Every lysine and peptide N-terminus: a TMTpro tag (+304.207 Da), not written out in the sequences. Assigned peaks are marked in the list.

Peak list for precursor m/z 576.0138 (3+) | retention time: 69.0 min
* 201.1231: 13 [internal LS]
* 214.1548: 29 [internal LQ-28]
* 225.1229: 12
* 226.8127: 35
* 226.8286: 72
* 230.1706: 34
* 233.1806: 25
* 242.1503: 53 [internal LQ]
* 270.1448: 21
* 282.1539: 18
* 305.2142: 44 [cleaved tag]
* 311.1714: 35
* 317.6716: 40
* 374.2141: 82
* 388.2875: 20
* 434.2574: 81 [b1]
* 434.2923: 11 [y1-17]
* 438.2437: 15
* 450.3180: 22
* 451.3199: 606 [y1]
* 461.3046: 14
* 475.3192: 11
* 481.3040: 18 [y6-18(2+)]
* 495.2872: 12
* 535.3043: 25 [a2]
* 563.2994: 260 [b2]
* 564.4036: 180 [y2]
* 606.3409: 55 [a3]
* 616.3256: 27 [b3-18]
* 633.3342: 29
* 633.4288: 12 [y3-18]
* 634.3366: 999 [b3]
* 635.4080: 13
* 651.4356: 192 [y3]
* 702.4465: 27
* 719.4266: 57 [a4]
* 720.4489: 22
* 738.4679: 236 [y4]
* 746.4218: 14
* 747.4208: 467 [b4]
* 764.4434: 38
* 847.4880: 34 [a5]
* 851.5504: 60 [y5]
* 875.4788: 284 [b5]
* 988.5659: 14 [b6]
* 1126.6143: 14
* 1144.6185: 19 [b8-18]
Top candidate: EEALQLSSIK (confidence 99%)
Modifications: only the fixed ones
Formula: C64[13C]14H134N14[15N]4O24
Precursor error: +1.5 ppm
Share of listed intensity explained: 86%
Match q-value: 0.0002
Neutral mass: 1725.020 Da
Order not fixed by the main ion series: none

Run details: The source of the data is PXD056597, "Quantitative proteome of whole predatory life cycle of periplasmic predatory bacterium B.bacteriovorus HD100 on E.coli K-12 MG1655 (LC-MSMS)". Organism: Bdellovibrio bacteriovorus HD100. Digestion: trypsin. Mass spectrometer: Orbitrap Fusion Lumos.